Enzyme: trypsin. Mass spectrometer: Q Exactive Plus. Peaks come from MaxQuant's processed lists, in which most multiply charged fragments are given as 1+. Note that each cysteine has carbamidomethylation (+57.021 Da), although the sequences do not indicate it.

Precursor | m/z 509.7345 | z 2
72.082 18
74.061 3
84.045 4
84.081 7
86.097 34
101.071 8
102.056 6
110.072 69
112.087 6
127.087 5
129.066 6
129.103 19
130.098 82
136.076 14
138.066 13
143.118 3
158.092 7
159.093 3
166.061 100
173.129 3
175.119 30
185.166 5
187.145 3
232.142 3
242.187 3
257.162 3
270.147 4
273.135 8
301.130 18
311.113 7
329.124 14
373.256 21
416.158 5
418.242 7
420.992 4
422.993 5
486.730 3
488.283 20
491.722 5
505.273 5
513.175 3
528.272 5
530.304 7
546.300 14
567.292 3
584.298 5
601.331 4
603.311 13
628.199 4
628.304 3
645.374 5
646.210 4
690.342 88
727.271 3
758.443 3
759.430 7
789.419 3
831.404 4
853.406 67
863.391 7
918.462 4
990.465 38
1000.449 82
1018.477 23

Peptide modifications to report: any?
Reportable modification: yes; formylation on the N-terminus.

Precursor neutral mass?
1017.454 Da, i.e. (m/z − 1.00728) × 2.

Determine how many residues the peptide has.
It contains 8 residues.

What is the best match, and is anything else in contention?
[Formyl]-HYSDDVVR 0.90

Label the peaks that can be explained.
175.119: y1 | 373.256: y3 | 488.283: y4 | 603.311: y5 | 690.342: y6 | 853.406: y7 | 166.061: b1 | 329.124: b2 | 416.158: b3 | 646.210: b5 | 158.092: y1-NH3 | 257.162: y2-NH3 | 311.113: b2-H2O | 513.175: b4-H2O | 628.199: b5-H2O | 727.271: b6-H2O | 138.066: a1 | 301.130: a2 | 72.082: imm(V) | 110.072: imm(H) | 112.087: imm(R-NH3) | 136.076: imm(Y)

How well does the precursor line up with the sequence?
theoretical_mz=509.7331; error=+2.8 ppm.

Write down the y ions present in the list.
y1, y3, y4, y5, y6 and y7.

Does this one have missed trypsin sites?
No missed cleavages.